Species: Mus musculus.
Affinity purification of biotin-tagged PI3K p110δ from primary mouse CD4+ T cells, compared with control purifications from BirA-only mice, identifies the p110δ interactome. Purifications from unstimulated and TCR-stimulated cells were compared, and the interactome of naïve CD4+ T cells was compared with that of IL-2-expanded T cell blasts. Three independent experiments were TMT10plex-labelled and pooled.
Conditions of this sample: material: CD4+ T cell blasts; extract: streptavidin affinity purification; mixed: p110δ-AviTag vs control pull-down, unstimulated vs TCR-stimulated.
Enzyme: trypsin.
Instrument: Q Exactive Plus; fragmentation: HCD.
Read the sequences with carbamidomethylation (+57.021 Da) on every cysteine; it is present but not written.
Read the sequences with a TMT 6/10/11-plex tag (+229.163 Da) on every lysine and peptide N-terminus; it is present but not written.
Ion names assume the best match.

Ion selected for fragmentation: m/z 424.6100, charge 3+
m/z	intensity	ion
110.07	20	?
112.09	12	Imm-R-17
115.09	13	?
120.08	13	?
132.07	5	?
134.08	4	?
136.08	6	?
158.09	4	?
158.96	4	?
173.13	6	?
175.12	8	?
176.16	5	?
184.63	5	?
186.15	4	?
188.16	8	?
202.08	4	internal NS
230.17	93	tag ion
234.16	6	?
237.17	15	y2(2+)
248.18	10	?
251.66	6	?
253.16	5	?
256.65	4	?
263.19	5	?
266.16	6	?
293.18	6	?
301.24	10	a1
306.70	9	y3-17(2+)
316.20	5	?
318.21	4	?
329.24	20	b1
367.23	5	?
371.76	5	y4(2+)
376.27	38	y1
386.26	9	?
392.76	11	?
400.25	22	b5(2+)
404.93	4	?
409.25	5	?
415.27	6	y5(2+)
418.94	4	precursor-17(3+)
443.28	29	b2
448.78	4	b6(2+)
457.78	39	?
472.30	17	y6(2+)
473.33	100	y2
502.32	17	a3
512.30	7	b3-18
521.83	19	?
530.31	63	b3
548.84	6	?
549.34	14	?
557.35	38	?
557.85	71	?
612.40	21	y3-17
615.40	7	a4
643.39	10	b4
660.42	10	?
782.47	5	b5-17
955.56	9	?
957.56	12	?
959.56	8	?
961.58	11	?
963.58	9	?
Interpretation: VNSIRPK
Est. probability: 0.99
Other possibilities: nothing close
Formula: C51[13C]8H104N14[15N]2O14; Monoisotopic mass: 1270.8127 Da; Precursor error: -3.6 ppm; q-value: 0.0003; Precursor neutral mass: 1270.808 Da